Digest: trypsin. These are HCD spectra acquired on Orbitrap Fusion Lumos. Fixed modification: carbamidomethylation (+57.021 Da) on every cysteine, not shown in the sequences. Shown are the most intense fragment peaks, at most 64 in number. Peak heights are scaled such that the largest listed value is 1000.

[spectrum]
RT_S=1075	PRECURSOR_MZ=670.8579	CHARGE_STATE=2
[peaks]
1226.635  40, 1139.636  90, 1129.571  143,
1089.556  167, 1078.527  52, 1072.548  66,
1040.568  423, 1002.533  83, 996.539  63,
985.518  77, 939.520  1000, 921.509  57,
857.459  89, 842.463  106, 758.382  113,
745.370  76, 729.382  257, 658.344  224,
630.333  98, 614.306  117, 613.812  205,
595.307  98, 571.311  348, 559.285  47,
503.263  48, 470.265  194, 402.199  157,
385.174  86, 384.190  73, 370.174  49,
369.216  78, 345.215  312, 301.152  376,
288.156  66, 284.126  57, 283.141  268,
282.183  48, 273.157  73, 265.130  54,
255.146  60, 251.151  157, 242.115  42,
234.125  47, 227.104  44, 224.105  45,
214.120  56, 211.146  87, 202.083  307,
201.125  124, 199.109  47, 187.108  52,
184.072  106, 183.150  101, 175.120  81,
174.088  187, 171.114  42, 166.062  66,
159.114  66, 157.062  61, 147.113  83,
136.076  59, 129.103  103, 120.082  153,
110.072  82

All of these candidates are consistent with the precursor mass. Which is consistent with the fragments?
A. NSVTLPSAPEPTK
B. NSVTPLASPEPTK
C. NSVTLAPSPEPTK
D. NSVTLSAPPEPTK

B: NSVTPLASPEPTK. A count of matched b and y ions gives 11 for A, 13 for B, 11 for C and 10 for D.

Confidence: firm, 99%
Marked peaks:
ion	m/z
y1-18	129.103
y1	147.113
internal SV-28	159.114
internal TP-28	171.114
a2	174.088
internal PL-28	183.150
b2-18	184.072
internal SV	187.108
internal TP	199.109
internal VT	201.125
b2	202.083
internal PL	211.146
internal PE	227.104
a3	273.157
internal PLA	282.183
b3-18	283.141
b3-17	284.126
internal SVT	288.156
b3	301.152
y3	345.215
internal PLAS	369.216
b4-18	384.190
b4-17	385.174
b4	402.199
y9^2+	470.265
y5	571.311
b6-17	595.307
y6	658.344
y7	729.382
y8	842.463
y9-18	921.509
y9	939.520
y10	1040.568
y11	1139.636